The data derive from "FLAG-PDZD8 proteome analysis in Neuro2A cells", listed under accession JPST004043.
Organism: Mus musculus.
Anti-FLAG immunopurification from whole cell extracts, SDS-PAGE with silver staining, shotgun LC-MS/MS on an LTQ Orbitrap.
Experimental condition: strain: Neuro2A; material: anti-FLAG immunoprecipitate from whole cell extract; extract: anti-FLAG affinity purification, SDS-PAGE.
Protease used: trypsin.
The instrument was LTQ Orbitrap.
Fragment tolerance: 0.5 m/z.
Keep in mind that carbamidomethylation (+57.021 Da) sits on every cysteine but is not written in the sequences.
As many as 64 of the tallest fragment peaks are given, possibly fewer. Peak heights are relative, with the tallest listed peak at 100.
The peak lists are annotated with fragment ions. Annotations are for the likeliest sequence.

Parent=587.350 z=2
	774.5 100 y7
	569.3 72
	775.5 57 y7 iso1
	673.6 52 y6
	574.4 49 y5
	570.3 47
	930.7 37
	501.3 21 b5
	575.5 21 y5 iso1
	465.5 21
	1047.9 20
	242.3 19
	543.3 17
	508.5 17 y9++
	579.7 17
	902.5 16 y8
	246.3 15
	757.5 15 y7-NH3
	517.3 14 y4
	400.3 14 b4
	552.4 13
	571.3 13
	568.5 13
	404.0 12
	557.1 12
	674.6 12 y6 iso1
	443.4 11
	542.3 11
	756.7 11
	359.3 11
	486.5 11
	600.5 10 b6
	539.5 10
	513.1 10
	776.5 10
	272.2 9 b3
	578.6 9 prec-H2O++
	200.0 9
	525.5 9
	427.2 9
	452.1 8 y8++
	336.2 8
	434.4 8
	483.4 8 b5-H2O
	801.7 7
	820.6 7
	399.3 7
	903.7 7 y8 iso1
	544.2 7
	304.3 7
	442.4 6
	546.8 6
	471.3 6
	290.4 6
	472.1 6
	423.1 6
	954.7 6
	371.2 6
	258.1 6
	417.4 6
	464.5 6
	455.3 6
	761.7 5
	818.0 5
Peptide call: SAIKTVGLQTR - very high, 99%
Modifications: none
Molecular formula: C50H92N16O16
Matched intensity: 43%
Bonds covered: 6 of 10
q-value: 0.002
From protein: Very-long-chain 3-oxoacyl-CoA reductase (Hsd17b12, O70503)
Residues: 258-268
Taxon: Mus musculus
Residues whose order the peaks leave open: S1-A2, L8-R11